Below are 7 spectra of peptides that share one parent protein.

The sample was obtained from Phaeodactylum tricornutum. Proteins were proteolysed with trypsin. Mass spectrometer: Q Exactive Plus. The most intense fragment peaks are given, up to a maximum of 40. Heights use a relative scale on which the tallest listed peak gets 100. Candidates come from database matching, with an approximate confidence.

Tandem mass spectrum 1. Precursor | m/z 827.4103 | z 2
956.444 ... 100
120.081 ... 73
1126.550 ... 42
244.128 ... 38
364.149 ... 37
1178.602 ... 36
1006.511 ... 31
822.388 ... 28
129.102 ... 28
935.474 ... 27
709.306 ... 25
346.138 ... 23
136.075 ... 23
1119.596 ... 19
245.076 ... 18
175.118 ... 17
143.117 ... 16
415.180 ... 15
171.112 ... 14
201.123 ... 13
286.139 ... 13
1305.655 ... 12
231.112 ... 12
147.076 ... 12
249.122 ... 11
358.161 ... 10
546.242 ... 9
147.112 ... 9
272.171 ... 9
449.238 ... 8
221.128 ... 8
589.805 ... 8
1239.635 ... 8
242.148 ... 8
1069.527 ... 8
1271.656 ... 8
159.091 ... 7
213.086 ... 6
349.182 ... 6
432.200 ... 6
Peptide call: AVDELGLPAYFESSR
Estimated probability: 0.99
Explained peaks: y1 (175.118), y3 (349.182), y8 (956.444), y9 (1069.527), y10 (1126.550), y11 (1239.635), b2 (171.112), b3 (286.139), b4 (415.180), a2 (143.117), int DE (245.076), int FES-H2O (346.138), int DEL (358.161), int FES (364.149), imm. F (120.081), imm. Y (136.075)
Probable co-eluting peptide: GGSFGELALLYNC[+57.0215]PR (2+, m/z 827.41): y2 (272.171), y3 (432.200), y4 (546.242), y5 (709.306), y6 (822.388), y7 (935.474), y8 (1006.511), y9 (1119.596), y11 (1305.655)

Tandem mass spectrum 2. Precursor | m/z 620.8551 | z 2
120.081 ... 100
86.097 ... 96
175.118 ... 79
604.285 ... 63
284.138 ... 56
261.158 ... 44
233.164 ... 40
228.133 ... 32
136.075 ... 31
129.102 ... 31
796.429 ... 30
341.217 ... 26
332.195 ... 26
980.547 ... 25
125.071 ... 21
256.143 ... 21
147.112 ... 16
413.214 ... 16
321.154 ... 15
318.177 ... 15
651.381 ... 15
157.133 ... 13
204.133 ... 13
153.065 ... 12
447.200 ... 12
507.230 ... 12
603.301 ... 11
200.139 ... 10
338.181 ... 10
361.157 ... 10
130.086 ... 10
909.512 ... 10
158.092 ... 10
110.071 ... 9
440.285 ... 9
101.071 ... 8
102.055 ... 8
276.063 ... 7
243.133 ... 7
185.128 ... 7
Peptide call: IFAIAQALHEK
Estimated probability: 0.99
Explained peaks: y1 (147.112), y3 (413.214), y7 (796.429), y8 (909.512), y9 (980.547), b2 (261.158), b3 (332.195), y1-H2O (129.102), y1-NH3 (130.086), a2 (233.164), int AI-CO (157.133), int AI (185.128), imm. L/I (86.097), imm. Q (101.071), imm. E (102.055), imm. H (110.071), imm. F (120.081)

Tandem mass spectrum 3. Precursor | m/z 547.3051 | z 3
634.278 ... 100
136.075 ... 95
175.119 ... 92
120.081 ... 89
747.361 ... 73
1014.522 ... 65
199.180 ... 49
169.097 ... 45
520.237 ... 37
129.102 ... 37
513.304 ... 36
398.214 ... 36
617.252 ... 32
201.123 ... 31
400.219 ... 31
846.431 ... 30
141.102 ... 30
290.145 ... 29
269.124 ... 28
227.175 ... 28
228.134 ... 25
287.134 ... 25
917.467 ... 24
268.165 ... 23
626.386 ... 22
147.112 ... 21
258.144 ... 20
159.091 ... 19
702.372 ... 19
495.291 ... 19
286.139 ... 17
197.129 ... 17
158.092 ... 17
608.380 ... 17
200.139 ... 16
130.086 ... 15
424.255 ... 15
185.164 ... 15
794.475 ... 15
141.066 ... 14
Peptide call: ILGTQIPAVINTEDR
Estimated probability: 0.99
Explained peaks: y1 (175.119), y2 (290.145), y4 (520.237), y5 (634.278), y6 (747.361), y7 (846.431), y8 (917.467), y9 (1014.522), b2 (227.175), b5 (513.304), b6 (626.386), b8 (794.475), y1-NH3 (158.092), y5-NH3 (617.252), b5-H2O (495.291), b6-H2O (608.380), a2 (199.180), int PA-CO (141.102), int PA (169.097), int IN-CO (200.139), int IN (228.134), int PAV (268.165), int GTQ-H2O (269.124), int GTQ (287.134), int LGTQ (400.219)

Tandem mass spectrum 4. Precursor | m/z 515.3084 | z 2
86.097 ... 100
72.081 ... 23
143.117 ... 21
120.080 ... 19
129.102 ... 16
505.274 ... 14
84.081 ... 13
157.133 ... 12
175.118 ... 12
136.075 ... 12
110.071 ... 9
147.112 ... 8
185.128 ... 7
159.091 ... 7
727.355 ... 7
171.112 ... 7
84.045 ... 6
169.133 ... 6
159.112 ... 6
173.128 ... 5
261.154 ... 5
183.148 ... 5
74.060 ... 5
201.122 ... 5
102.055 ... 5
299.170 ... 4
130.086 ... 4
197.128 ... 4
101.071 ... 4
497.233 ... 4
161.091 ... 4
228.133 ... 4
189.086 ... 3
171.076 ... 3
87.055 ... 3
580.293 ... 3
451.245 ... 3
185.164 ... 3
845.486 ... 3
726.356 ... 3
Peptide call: IAGGILPFNK
Estimated probability: 0.99
Explained peaks: y1 (147.112), y2 (261.154), y4 (505.274), y8 (845.486), b2 (185.128), b4 (299.170), y1-H2O (129.102), y1-NH3 (130.086), a2 (157.133), int GI-CO (143.117), int GI (171.112), int GGI (228.133), imm. K-NH3 (84.081), imm. L/I (86.097), imm. N (87.055), imm. F (120.080)

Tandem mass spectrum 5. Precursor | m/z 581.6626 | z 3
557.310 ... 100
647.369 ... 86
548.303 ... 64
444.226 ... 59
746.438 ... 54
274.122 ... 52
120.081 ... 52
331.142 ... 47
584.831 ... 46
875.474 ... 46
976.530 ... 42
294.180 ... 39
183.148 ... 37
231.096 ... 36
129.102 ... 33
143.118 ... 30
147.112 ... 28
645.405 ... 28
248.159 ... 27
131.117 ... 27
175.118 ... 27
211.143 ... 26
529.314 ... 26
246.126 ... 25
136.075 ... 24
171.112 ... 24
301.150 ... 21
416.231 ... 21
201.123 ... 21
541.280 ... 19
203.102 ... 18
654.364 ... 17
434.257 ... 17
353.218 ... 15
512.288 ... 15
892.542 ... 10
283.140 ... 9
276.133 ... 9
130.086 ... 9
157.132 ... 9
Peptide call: LC[+57.0215]LGIPLTEVVNSVTK
Estimated probability: 0.99
Explained peaks: y1 (147.112), y2 (248.159), y4 (434.257), y5 (548.303), y6 (647.369), y7 (746.438), y8 (875.474), y9 (976.530), b2 (274.122), b4 (444.226), b5 (557.310), b6 (654.364), y1-H2O (129.102), y1-NH3 (130.086), y11-H2O²⁺ (584.831), a2 (246.126), a4 (416.231), a5 (529.314), int LG-CO (143.118), int LG (171.112), int IP-CO (183.148), int VT (201.123), int TE-CO (203.102), int IP (211.143), int TE (231.096), int VNS-H2O (283.140), int VNS (301.150), int C[+57.0215]LG (331.142)

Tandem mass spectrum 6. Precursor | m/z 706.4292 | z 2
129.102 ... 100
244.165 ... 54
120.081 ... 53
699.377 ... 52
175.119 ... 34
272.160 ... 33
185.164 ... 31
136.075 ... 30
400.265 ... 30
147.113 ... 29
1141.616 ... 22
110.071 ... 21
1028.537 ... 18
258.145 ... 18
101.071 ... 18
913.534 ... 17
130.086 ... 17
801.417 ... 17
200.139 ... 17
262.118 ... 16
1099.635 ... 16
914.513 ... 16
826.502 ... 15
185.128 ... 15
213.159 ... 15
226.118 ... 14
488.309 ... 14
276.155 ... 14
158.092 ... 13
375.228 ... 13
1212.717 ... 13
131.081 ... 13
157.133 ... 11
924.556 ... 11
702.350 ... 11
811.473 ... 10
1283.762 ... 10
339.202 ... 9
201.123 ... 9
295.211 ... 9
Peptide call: KALSVSPQILVEK
Estimated probability: 0.99
Explained peaks: y1 (147.113), y2 (276.155), y3 (375.228), y4 (488.309), y7 (826.502), y8 (913.534), y10 (1099.635), y11 (1212.717), y12 (1283.762), b2 (200.139), b8 (811.473), b9 (924.556), y1-H2O (129.102), y1-NH3 (130.086), y2-H2O (258.145), b3-H2O (295.211), int ALS (272.160), int PQI (339.202), imm. Q (101.071)

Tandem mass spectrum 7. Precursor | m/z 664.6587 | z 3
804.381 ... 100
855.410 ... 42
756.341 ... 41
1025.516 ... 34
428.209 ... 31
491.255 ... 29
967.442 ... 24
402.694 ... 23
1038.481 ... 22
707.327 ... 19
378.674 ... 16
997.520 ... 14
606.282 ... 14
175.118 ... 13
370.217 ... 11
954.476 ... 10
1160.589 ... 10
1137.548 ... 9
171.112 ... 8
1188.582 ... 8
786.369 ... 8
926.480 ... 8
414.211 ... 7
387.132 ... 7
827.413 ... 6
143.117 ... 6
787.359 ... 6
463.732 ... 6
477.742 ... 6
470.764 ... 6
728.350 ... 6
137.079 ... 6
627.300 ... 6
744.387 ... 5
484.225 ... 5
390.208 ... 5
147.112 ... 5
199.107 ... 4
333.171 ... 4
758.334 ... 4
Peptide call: NRVPC[+57.0215]EVVAYPTDTSGAR
Estimated probability: 0.99
Explained peaks: y1 (175.118), y4 (390.208), y5 (491.255), y6 (606.282), y7 (707.327), y8 (804.381), y8²⁺ (402.694), y9 (967.442), y9²⁺ (484.225), y10 (1038.481), y11 (1137.548), b3 (370.217), b5 (627.300), b6 (756.341), b6²⁺ (378.674), b7 (855.410), b7²⁺ (428.209), b8 (954.476), b8²⁺ (477.742), b9 (1025.516), b10 (1188.582), y8-H2O (786.369), y8-NH3 (787.359), a6 (728.350), a7 (827.413), a8 (926.480), a9 (997.520), a10 (1160.589), int VA-CO (143.117), int VA (171.112), int PT (199.107), int PC[+57.0215]E (387.132)

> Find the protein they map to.
Carbamoyl phosphate synthase arginine-specific large chain (PHATRDRAFT_24195, B7GEG8).

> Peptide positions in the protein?
AVDELGLPAYFESSR (56-70), ILGTQIPAVINTEDR (487-501), KALSVSPQILVEK (566-578), LCLGIPLTEVVNSVTK (695-710), IFAIAQALHEK (801-811), IAGGILPFNK (886-895), NRVPCEVVAYPTDTSGAR (1354-1371).

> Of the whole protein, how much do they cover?
Coverage: 98 of 1463 residues, 7%.